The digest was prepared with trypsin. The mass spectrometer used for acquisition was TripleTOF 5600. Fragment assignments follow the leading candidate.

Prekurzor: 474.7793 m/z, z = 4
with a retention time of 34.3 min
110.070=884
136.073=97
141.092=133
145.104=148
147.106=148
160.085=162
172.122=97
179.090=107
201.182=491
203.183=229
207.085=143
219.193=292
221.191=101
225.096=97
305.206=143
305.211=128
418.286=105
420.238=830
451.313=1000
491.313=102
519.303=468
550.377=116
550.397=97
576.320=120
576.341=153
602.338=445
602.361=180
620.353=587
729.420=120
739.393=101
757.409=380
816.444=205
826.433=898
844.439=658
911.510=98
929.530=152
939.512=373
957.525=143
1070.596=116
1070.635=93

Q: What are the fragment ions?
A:
* 451.313 = y1+
* 550.377 = y2+
* 420.238 = b1+
* 519.303 = b2+
* 620.353 = b3+
* 757.409 = b4+
* 844.439 = b5+
* 957.525 = b6+
* 1070.596 = b7+
* 602.338 = b3-H2O+
* 739.393 = b4-H2O+
* 826.433 = b5-H2O+
* 939.512 = b6-H2O+
* 491.313 = a2+
* 816.444 = a5+
* 929.530 = a6+
* 207.085 = internal-HS-H2O
* 225.096 = internal-HS
* 110.070 = immonium H
* 305.211 = tag ion

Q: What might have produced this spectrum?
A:
* [iTRAQ8plex]-DVTHSIIFEVK[iTRAQ8plex] [firm]

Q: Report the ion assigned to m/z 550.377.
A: m/z: 550.377 | Ion: y2+ | Description: the last 2 residues (VK), charge 1+

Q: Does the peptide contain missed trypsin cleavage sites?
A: Missed cleavages: none.

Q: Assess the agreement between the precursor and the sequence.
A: m/z (calc) = 474.7817; error = -5.1 ppm.

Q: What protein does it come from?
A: Ubiquitin-like modifier-activating enzyme ATG7 (Atg7, Q9D906), residues 274 to 284.